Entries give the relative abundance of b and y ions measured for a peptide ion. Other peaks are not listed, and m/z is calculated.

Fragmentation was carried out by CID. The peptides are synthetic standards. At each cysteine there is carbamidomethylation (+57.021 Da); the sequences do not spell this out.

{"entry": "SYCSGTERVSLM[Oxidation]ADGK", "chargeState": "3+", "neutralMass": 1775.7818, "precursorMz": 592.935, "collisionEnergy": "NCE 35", "ions": [[204.13, 16, "y2"], [251.10, 62, "b2"], [269.12, 2, "y5++"], [319.16, 5, "y3"], [325.66, 4, "y6++"], [369.18, 8, "y7++"], [390.20, 17, "y4"], [411.13, 31, "b3"], [471.19, 9, "b8++"], [496.76, 11, "y9++"], [498.17, 17, "b4"], [520.73, 31, "b9++"], [537.23, 27, "y5"], [555.19, 27, "b5"], [561.28, 72, "y10++"], [564.24, 86, "b10++"], [611.81, 32, "y11++"], [620.78, 7, "b11++"], [640.32, 92, "y12++"], [650.32, 15, "y6"], [656.23, 5, "b6"], [683.84, 280, "y13++"], [694.30, 10, "b12++"], [729.82, 3, "b13++"], [737.35, 26, "y7"], [763.85, 999, "y14++"], [785.28, 6, "b7"], [787.33, 35, "b14++"], [815.85, 16, "b15++"], [836.42, 7, "y8"], [845.38, 11, "y15++"], [941.38, 8, "b8"], [992.52, 4, "y9"], [1040.45, 4, "b9"], [1127.48, 4, "b10"], [1240.56, 1, "b11"]]}

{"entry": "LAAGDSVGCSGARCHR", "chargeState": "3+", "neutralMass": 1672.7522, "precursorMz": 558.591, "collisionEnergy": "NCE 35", "ions": [[175.12, 6, "y1"], [185.13, 49, "b2"], [256.17, 14, "b3"], [312.18, 2, "y2"], [313.19, 10, "b4"], [350.18, 1, "y5++"], [378.69, 2, "y6++"], [422.20, 4, "y7++"], [428.21, 20, "b5"], [472.21, 17, "y3"], [502.22, 14, "y8++"], [515.25, 14, "b6"], [530.73, 110, "y9++"], [580.26, 26, "y10++"], [601.78, 3, "b13++"], [614.31, 16, "b7"], [623.78, 109, "y11++"], [628.31, 2, "y4"], [671.34, 3, "b8"], [681.29, 86, "y12++"], [681.80, 86, "b14++"], [699.35, 4, "y5"], [709.80, 156, "y13++"], [745.32, 999, "y14++"], [750.33, 9, "b15++"], [756.37, 2, "y6"], [780.84, 150, "y15++"], [831.37, 3, "b9"], [843.40, 1, "y7"], [918.40, 2, "b10"], [975.42, 1, "b11"], [1003.43, 1, "y8"]]}

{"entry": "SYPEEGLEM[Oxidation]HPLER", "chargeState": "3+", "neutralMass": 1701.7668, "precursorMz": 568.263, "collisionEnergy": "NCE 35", "ions": [[175.12, 2, "y1"], [209.13, 1, "y3++"], [251.10, 57, "b2"], [257.65, 1, "y4++"], [326.18, 1, "y5++"], [348.16, 2, "b3"], [399.70, 7, "y6++"], [417.25, 1, "y3"], [477.20, 4, "b4"], [514.30, 4, "y4"], [520.76, 3, "y8++"], [549.27, 31, "y9++"], [595.25, 1, "b10++"], [606.24, 8, "b5"], [613.80, 21, "y10++"], [643.77, 1, "b11++"], [651.36, 2, "y5"], [663.26, 13, "b6"], [678.32, 24, "y11++"], [700.31, 1, "b12++"], [726.84, 999, "y12++"], [764.83, 1, "b13++"], [776.35, 2, "b7"], [798.39, 1, "y6"], [808.37, 2, "y13++"], [905.39, 1, "b8"], [927.44, 1, "y7"], [1052.42, 1, "b9"], [1097.54, 1, "y9"], [1226.58, 1, "y10"]]}

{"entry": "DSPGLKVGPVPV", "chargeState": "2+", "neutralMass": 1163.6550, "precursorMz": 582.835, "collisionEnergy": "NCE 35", "ions": [[203.07, 3, "b2"], [215.14, 224, "y2"], [300.12, 1, "b3"], [314.21, 1, "y3"], [348.23, 1, "y7++"], [357.14, 5, "b4"], [411.26, 13, "y4"], [426.23, 1, "b9++"], [433.28, 1, "y9++"], [468.28, 25, "y5"], [470.22, 63, "b5"], [475.77, 5, "b10++"], [481.81, 999, "y10++"], [524.30, 48, "b11++"], [525.32, 17, "y11++"], [567.35, 39, "y6"], [598.32, 6, "b6"], [695.45, 100, "y7"], [697.39, 32, "b7"], [754.41, 24, "b8"], [808.53, 11, "y8"], [851.46, 2, "b9"], [865.55, 16, "y9"], [950.53, 447, "b10"], [962.60, 15, "y10"], [1047.58, 1, "b11"], [1049.64, 1, "y11"]]}

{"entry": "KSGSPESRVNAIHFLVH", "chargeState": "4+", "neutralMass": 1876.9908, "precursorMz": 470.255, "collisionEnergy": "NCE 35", "ions": [[156.08, 100, "y1"], [216.13, 5, "b2"], [218.12, 1, "y5+++"], [229.12, 1, "b5++"], [255.15, 21, "y2"], [255.82, 4, "y6+++"], [258.15, 6, "y4++"], [273.16, 1, "b3"], [277.14, 2, "b8+++"], [279.50, 2, "y7+++"], [310.17, 3, "b9+++"], [326.68, 137, "y5++"], [337.16, 2, "b7++"], [348.18, 4, "b10+++"], [350.53, 5, "y9+++"], [360.19, 7, "b4"], [368.23, 32, "y3"], [383.22, 15, "y6++"], [402.57, 4, "y10+++"], [409.55, 5, "b12+++"], [418.74, 14, "y7++"], [431.58, 999, "y11+++"], [455.24, 73, "b13+++"], [457.24, 38, "b5"], [464.75, 3, "b9++"], [474.59, 2, "y12+++"], [475.76, 4, "y8++"], [504.26, 112, "b14+++"], [506.94, 297, "y13+++"], [515.30, 142, "y4"], [521.77, 17, "b10++"], [525.30, 19, "y9++"], [535.95, 165, "y14+++"], [541.96, 95, "b15+++"], [554.96, 187, "y15+++"], [557.29, 94, "b11++"], [574.98, 179, "b16+++"], [586.28, 135, "b6"], [603.35, 5, "y10++"], [613.83, 179, "b12++"], [646.86, 25, "y11++"], [652.36, 119, "y5"], [673.32, 19, "b7"], [682.36, 57, "b13++"], [711.39, 27, "y12++"], [755.89, 10, "b14++"], [759.91, 130, "y13++"], [765.44, 7, "y6"], [803.43, 22, "y14++"], [812.43, 10, "b15++"], [829.42, 1, "b8"], [831.94, 9, "y15++"], [836.48, 4, "y7"], [950.52, 2, "y8"], [1049.59, 1, "y9"], [1113.56, 1, "b11"], [1363.71, 1, "b13"]]}